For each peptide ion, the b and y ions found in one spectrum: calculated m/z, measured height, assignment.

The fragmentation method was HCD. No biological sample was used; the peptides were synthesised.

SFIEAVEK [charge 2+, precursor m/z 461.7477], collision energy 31
147.113 (0.180) <y1>
235.108 (0.360) <b2>
276.155 (0.160) <y2>
344.697 (0.040) <y6^2>
375.224 (0.090) <y3>
418.232 (0.030) <y7^2>
446.261 (0.250) <y4>
575.304 (0.500) <y5>
688.388 (1.000) <y6>
835.456 (0.030) <y7>

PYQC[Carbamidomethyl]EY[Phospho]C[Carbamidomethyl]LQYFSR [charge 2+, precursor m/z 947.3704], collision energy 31
175.119 (0.200) <y1>
261.123 (0.730) <b2>
262.151 (0.390) <y2>
389.182 (0.690) <b3>
409.219 (0.750) <y3>
549.213 (0.090) <b4>
572.283 (1.000) <y4>
678.255 (0.060) <b5>
700.341 (0.620) <y5>
753.283 (0.170) <y10^2>
813.425 (0.380) <y6>
817.312 (0.070) <y11^2>
898.844 (0.160) <y12^2>
973.456 (0.600) <y7>
1081.316 (0.050) <b7>
1216.486 (0.560) <y8>
1345.528 (0.320) <y9>
1505.559 (0.780) <y10>

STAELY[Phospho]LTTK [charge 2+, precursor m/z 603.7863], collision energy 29
147.113 (0.070) <y1>
189.087 (0.330) <b2>
248.160 (0.090) <y2>
260.124 (0.080) <b3>
349.208 (0.130) <y3>
389.167 (0.160) <b4>
409.707 (0.090) <y6^2>
462.292 (0.140) <y4>
474.228 (0.050) <y7^2>
502.251 (0.030) <b5>
509.746 (0.140) <y8^2>
560.270 (0.030) <y9^2>
705.322 (0.630) <y5>
745.280 (0.020) <b6>
818.406 (0.900) <y6>
947.449 (0.330) <y7>
1018.486 (1.000) <y8>

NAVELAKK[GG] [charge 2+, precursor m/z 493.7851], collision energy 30
186.087 (0.570) <b2>
261.156 (0.110) <y1>
285.156 (0.530) <b3>
389.251 (0.220) <y2>
401.245 (0.090) <y6^2>
414.198 (0.080) <b4>
436.764 (0.050) <y7^2>
460.288 (0.340) <y3>
527.282 (0.020) <b5>
573.372 (0.400) <y4>
702.414 (1.000) <y5>
801.483 (0.710) <y6>
872.520 (0.060) <y7>

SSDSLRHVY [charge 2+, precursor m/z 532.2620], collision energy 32
175.071 (0.180) <b2>
182.081 (0.210) <y1>
281.150 (0.180) <y2>
290.098 (0.060) <b3>
377.130 (0.030) <b4>
387.716 (0.150) <y6^2>
392.191 (0.560) <b7^2>
418.208 (0.070) <y3>
441.725 (0.260) <b8^2>
445.230 (0.080) <y7^2>
488.746 (0.170) <y8^2>
574.310 (0.140) <y4>
646.315 (0.340) <b6>
687.394 (0.120) <y5>
774.426 (0.280) <y6>
783.374 (1.000) <b7>
882.443 (0.070) <b8>
889.453 (0.420) <y7>
976.485 (0.100) <y8>

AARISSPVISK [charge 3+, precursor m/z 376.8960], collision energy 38
143.081 (0.080) <b2>
147.113 (0.390) <y1>
234.145 (1.000) <y2>
272.179 (0.100) <y5^2>
299.183 (0.360) <b3>
347.229 (0.360) <y3>
412.267 (0.080) <b4>
446.297 (0.130) <y4>
499.299 (0.140) <b5>
543.350 (0.070) <y5>
586.331 (0.380) <b6>
782.452 (0.010) <b8>

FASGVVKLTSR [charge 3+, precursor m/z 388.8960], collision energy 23
175.119 (0.020) <y1>
219.113 (0.140) <b2>
302.692 (0.010) <y5^2>
352.227 (0.030) <y6^2>
363.199 (0.040) <y3>
401.761 (0.010) <y7^2>
430.272 (0.070) <y8^2>
462.235 (0.010) <b5>
473.788 (1.000) <y9^2>
476.283 (0.080) <y4>
509.306 (0.670) <y10^2>
604.378 (0.060) <y5>
703.446 (0.040) <y6>

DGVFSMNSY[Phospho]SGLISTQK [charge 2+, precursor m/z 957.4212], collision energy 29
147.113 (0.070) <y1>
173.056 (0.050) <b2>
272.124 (0.610) <b3>
376.219 (0.150) <y3>
463.251 (0.900) <y4>
506.225 (0.080) <b5>
576.335 (0.260) <y5>
704.813 (0.050) <y12^2>
746.441 (0.160) <y7>
748.329 (0.400) <y13^2>
821.863 (0.270) <y14^2>
833.473 (0.270) <y8>
1076.502 (0.250) <y9>
1163.534 (0.440) <y10>
1277.577 (0.750) <y11>
1408.618 (0.330) <y12>
1495.650 (1.000) <y13>
1642.718 (0.080) <y14>

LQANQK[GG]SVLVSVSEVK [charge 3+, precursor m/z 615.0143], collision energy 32
147.113 (0.120) <y1>
242.150 (0.440) <b2>
246.181 (0.190) <y2>
281.166 (0.020) <y5^2>
313.187 (0.100) <b3>
375.224 (0.060) <y3>
427.230 (0.060) <b4>
462.256 (0.350) <y4>
492.267 (0.020) <b8^2>
555.289 (0.170) <b5>
561.324 (0.190) <y5>
644.877 (0.030) <y11^2>
648.356 (1.000) <y6>
708.906 (0.030) <y12^2>
747.425 (0.770) <y7>
797.426 (0.070) <b6>
801.446 (0.060) <y14^2>
860.509 (0.650) <y8>
884.458 (0.070) <b7>
959.577 (0.200) <y9>
983.527 (0.100) <b8>
1046.609 (0.220) <y10>
1096.611 (0.060) <b9>
1288.747 (0.030) <y11>

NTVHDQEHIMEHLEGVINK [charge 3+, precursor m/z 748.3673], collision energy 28
147.113 (0.154) <y1>
216.098 (0.308) <b2>
261.156 (0.461) <y2>
315.166 (0.077) <b3>
348.159 (0.077) <b6^2>
374.240 (0.231) <y3>
452.225 (0.154) <b4>
455.261 (0.154) <y8^2>
481.210 (0.461) <b8^2>
530.330 (0.231) <y5>
537.752 (0.231) <b9^2>
567.252 (0.154) <b5>
585.303 (0.154) <y10^2>
603.272 (0.154) <b10^2>
641.845 (0.077) <y11^2>
659.372 (0.231) <y6>
667.793 (0.154) <b11^2>
710.374 (0.231) <y12^2>
736.323 (0.308) <b12^2>
772.456 (0.231) <y7>
792.865 (0.154) <b13^2>
824.353 (0.154) <b7>
838.925 (0.154) <y14^2>
857.386 (0.154) <b14^2>
885.897 (0.385) <b15^2>
896.438 (0.385) <y15^2>
909.515 (0.154) <y8>
935.431 (0.539) <b16^2>
961.412 (0.154) <b8>
964.968 (1.000) <y16^2>
991.973 (0.308) <b17^2>
1014.502 (0.308) <y17^2>
1038.558 (0.154) <y9>
1048.995 (0.154) <b18^2>
1169.598 (0.231) <y10>

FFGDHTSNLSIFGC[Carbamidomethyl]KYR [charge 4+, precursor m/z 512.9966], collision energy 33
175.119 (0.140) <y1>
295.144 (0.090) <b2>
313.658 (0.050) <y4^2>
315.165 (0.020) <y7^3>
338.182 (0.080) <y2>
342.168 (0.140) <y5^2>
415.703 (0.480) <y6^2>
466.277 (0.080) <y3>
472.245 (0.100) <y7^2>
515.761 (0.130) <y8^2>
528.265 (0.080) <y13^3>
566.607 (0.020) <y14^3>
572.303 (0.070) <y9^2>
585.614 (0.270) <y15^3>
626.308 (0.160) <y4>
634.637 (0.240) <y16^3>
672.840 (0.110) <y11^2>
683.329 (0.770) <y5>
723.364 (0.120) <y12^2>
830.398 (1.000) <y6>
906.374 (0.030) <b8>
943.482 (0.240) <y7>
1030.514 (0.180) <y8>